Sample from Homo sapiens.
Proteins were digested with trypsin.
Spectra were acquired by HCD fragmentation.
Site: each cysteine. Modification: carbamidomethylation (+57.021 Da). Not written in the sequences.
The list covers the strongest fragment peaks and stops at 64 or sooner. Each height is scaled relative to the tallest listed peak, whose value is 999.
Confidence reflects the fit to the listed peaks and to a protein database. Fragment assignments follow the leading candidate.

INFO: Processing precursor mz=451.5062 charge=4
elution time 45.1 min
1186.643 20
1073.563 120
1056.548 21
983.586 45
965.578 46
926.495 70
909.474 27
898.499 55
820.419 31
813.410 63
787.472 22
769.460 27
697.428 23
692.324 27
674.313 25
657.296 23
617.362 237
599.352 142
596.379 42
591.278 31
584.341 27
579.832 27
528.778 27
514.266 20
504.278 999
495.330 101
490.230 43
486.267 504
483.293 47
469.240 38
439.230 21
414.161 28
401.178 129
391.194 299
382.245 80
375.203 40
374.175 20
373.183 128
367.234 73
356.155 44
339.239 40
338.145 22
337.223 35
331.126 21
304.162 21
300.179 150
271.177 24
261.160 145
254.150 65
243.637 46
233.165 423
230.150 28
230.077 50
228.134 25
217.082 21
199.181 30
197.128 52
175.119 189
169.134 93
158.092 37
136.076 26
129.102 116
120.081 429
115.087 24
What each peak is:
Imm-F: 120.081
y1-NH3: 158.092
internal PV-CO: 169.134
y1: 175.119
internal PV: 197.128
internal DT: 217.082
internal LN: 228.134
internal ND: 230.077
internal TK: 230.150
a2: 233.165
y4-H2O^2+: 243.637
internal PVG: 254.150
b2: 261.160
y5-H2O^2+: 300.179
y2: 304.162
internal NDT: 331.126
internal PVGL: 367.234
y3-H2O: 373.183
b3: 375.203
internal KPVG: 382.245
y3: 391.194
y9-H2O^2+: 483.293
y4-H2O: 486.267
b4: 490.230
y4: 504.278
b5: 591.278
y5-H2O: 599.352
y5: 617.362
b6-H2O: 674.313
b6: 692.324
y7-H2O: 769.460
y7: 787.472
b7: 820.419
y9-H2O: 965.578
y9: 983.586
b10: 1073.563
b11: 1186.643
Suggested sequence: FLNDTTKPVGLLLSER
P(correct): 99%
Lower-ranked matches: none
Precursor mass error: +1.0 ppm; Backbone bonds with an ion: 13 of 15; Source protein: BRCA2 and CDKN1A-interacting protein (BCCIP, Q9P287); Protein positions: 168-183; Observed mass: 1801.996 Da; Residues the ladder does not order: F1-L2, P8-V9